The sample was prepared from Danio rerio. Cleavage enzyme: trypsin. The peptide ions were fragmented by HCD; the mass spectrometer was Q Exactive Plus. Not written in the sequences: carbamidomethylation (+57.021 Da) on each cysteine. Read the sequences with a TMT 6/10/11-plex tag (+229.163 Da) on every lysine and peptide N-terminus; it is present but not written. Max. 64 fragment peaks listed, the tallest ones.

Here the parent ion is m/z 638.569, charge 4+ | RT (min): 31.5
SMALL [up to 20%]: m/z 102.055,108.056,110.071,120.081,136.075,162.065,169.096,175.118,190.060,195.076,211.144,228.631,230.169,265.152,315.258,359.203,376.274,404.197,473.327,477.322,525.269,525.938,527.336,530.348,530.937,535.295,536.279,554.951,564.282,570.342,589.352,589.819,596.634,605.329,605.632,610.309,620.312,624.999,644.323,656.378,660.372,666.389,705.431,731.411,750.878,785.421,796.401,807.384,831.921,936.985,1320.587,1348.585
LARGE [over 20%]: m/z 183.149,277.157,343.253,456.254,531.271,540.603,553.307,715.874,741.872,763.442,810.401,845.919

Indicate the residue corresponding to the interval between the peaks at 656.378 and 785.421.
The residue mass of glutamate (E) is 129.043, which matches the gap of 129.043.

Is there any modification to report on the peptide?
Yes, modified as follows: phosphorylation on S11.

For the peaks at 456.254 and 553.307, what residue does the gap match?
A residue mass of 97.053, that of proline (P), matches the observed gap of 97.053.

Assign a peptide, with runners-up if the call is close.
IPSEEYDRPPS(ph)HAPIPPPSR
ID confidence: 99%
Next best: n/a

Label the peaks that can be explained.
102.055 imm(E)
110.071 imm(H)
136.075 imm(Y)
169.096 internal AP
175.118 y1
183.149 internal PI-CO
211.144 internal PI
228.631 y4 2+
230.169 intact tag
277.157 y5 2+
315.258 a1
343.253 b1
359.203 y3
456.254 y4
527.336 b3
535.295 y5-H2O
536.279 y5-NH3
553.307 y5
610.309 b8 2+
656.378 b4
666.389 y6
741.872 b11-H3PO4 2+
763.442 y7
785.421 b5
810.401 b12-H3PO4 2+
845.919 b13-H3PO4 2+

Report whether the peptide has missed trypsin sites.
Zero missed sites.

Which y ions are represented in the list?
y1, y3, y4, y5, y6 and y7.